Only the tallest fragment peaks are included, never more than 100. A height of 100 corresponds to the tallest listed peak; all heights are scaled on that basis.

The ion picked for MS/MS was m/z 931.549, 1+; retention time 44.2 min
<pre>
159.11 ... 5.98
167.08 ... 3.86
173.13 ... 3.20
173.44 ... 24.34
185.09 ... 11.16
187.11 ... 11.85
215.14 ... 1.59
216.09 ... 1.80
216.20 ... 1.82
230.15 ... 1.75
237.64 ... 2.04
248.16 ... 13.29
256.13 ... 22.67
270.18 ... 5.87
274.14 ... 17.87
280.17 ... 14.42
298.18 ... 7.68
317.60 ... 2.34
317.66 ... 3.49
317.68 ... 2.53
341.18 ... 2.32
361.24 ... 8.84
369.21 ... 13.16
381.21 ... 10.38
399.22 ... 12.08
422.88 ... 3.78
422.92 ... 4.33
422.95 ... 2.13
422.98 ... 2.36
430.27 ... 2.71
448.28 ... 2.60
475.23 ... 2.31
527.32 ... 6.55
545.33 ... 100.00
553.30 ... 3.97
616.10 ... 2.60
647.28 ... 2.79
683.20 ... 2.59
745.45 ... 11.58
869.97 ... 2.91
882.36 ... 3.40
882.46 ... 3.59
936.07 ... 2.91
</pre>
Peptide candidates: {"SVSIPSITK": "firm, 99%"}
PTMs: none
Elemental formula: C41H74N10O14
Cleavages seen: 6 of 8
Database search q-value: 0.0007
Precursor neutral mass: 930.542 Da
Stretches of unproven order: S1-V2, T8-K9
Marked peaks:
mz,ion
159.11,a2
167.08,internal PS-H2O
185.09,internal PS
187.11,b2
215.14,internal IT
230.15,y2-H2O
248.16,y2
274.14,b3
280.17,internal SIP-H2O
298.18,internal SIP
361.24,y3
369.21,b4-H2O
399.22,internal PSIT
430.27,y4-H2O
448.28,y4
527.32,y5-H2O
545.33,y5
553.30,b6-H2O
745.45,y7

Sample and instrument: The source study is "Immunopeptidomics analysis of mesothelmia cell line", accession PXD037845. Sample species: Homo sapiens. The experiment did not involve protease digestion of the sample. Acquisition was done on Orbitrap Fusion.